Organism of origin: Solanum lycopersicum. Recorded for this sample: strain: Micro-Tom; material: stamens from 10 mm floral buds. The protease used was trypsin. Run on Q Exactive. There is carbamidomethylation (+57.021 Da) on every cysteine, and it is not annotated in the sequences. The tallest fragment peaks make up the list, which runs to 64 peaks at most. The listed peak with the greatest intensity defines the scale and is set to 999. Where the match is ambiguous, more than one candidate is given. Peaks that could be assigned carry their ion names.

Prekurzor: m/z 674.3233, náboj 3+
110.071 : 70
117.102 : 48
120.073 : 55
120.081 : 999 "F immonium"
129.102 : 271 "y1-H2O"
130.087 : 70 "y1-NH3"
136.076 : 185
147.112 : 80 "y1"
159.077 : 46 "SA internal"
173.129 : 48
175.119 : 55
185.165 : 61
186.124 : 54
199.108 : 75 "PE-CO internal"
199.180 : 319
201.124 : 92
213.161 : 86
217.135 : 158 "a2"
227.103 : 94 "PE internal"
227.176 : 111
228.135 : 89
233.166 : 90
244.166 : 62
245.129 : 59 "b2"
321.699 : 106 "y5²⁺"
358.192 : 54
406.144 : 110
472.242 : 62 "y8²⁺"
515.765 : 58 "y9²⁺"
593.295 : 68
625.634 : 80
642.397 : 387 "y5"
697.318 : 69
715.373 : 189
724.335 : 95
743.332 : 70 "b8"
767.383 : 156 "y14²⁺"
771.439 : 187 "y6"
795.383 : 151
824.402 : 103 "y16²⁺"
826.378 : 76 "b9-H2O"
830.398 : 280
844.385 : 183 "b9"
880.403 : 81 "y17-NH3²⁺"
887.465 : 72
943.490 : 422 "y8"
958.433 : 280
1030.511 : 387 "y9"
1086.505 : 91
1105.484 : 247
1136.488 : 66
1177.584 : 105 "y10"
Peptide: FPEGGPSATFSGDEPLREK [near certain]
Elemental formula: C89H133N23O31; Mass error: -2.8 ppm; Cleavages seen: 10 of 18; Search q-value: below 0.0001